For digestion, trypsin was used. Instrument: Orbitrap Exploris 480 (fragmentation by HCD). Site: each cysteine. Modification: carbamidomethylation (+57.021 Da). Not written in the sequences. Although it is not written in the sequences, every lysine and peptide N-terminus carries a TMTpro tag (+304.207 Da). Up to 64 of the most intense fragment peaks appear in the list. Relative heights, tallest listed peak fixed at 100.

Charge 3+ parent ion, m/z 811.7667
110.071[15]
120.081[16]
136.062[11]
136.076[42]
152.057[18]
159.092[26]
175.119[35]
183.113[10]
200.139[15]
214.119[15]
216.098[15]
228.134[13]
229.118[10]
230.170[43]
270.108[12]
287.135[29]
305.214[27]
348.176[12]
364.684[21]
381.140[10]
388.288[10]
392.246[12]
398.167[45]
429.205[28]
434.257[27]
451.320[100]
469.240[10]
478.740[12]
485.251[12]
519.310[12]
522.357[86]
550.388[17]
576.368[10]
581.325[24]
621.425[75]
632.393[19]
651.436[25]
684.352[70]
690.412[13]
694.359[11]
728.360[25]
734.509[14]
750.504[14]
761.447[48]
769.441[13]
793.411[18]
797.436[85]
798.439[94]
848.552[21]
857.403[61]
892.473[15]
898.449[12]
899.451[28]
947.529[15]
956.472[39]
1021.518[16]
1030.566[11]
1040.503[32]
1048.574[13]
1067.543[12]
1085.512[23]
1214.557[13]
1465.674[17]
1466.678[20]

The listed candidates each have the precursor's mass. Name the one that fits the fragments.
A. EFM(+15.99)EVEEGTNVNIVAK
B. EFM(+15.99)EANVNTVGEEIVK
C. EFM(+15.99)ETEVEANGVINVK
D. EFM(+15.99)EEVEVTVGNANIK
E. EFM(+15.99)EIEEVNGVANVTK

A

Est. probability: 0.99
Ions assigned: 120.081 = Imm-F; 305.214 = whole tag; 434.257 = b1; 451.320 = y1; 522.357 = y2; 581.325 = b2; 621.425 = y3; 728.360 = b3; 734.509 = y4; 848.552 = y5; 857.403 = b4; 892.473 = b5-CH4SO; 956.472 = b5; 1021.518 = b6-CH4SO; 1085.512 = b6; 1214.557 = b7
Likely interfering peptide: TVAGGAWTYNTTSAVTVK, charge 3, m/z 812.45; its peaks: 550.388 = y2; 576.368 = b3; 651.436 = y3; 690.412 = b5; 750.504 = y4; 761.447 = b6; 947.529 = b7; 1048.574 = b8